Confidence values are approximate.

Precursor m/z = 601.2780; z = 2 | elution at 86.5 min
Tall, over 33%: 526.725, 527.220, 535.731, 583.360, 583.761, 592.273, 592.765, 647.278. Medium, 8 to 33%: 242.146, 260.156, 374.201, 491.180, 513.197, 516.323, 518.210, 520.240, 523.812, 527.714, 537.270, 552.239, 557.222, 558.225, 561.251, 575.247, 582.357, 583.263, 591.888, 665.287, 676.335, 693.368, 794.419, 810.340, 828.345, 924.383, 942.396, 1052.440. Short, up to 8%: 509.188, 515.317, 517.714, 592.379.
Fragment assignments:
260.156 → y2+ +QL
374.201 → y3+ +N
537.270 → y4+ +Y
693.368 → y5+ +R
794.419 → y6+ +T
509.188 → b4+
665.287 → b5+ +R
828.345 → b6+ +Y
942.396 → b7+ +N
535.731 → b8++ +Q
520.240 → y4-NH3+
676.335 → y5-NH3+
491.180 → b4-H2O+
647.278 → b5-H2O+
810.340 → b6-H2O+
924.383 → b7-H2O+
1052.440 → b8-H2O+
526.725 → b8-H2O++
527.220 → b8-NH3++
592.273 → parent-H2O++
592.765 → parent-NH3++
Best match: EDYTRYNQL
Confidence: confident
Other contenders: none in contention
Chemical formula: C52H76N14O19
Precursor error: +0.3 ppm
Matched intensity: 60%
Bonds covered: 6 of 8
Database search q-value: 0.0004
Source protein: U3 small nucleolar ribonucleoprotein protein IMP3 (IMP3, Q9NV31)
Protein positions: 43-51
Protein's organism: Homo sapiens
Observed mass: 1200.541 Da

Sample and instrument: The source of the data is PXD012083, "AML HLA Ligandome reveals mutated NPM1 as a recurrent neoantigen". Sample species: Homo sapiens. The sample: material: peripheral blood mononuclear cells; clinical group: acute myeloid leukemia; extract: HLA-bound peptides (immunoprecipitation). Digestion enzyme: none used. Precursor fragmentation: CID.